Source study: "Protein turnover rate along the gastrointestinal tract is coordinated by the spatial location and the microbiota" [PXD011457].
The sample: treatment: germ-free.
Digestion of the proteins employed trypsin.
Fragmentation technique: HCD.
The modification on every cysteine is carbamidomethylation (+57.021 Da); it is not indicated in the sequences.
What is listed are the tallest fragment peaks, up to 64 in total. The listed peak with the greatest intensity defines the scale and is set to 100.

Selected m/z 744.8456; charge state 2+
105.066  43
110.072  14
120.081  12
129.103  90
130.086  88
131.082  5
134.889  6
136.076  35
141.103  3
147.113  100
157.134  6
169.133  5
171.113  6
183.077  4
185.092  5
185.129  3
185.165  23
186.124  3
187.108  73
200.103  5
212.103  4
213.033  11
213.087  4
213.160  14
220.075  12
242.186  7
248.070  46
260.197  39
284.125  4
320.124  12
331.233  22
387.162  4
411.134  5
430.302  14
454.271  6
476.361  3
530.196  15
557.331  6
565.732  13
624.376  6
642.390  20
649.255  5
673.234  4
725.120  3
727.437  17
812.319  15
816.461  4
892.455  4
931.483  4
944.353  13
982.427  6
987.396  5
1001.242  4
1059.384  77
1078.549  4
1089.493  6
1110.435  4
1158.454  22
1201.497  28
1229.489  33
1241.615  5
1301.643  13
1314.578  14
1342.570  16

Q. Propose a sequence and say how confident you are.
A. SCYFDRDDVALK (confidence 0.99)

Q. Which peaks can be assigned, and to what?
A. y1 +K 147.11, y2 +L 260.20, y3 +A 331.23, y4 +V 430.30, y7 +RDD 816.46, y8 +D 931.48, y9 +F 1078.55, y10 +Y 1241.62, b2 +SC 248.07, b3 +Y 411.13, b5 +FD 673.23, b7 +RD 944.35, b8 +D 1059.38, b8++ 530.20, b9 +V 1158.45, b10 +A 1229.49, b11 +L 1342.57, y1-H2O 129.10, y1-NH3 130.09, y2-H2O 242.19, a2 220.08, a10 1201.50, a11 1314.58, internal AL-CO 157.13, internal VA 171.11, internal AL 185.13, internal DRD 387.16, F immonium 120.08, Y immonium 136.08

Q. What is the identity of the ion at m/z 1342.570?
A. Peak at m/z 1342.570, assigned b11: the first 11 residues (SCYFDRDDVAL), charge 1+.

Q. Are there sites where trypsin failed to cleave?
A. 1 missed: after R6.

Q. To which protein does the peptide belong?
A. Ferritin heavy chain (Fth1, P09528), residues 39 to 50.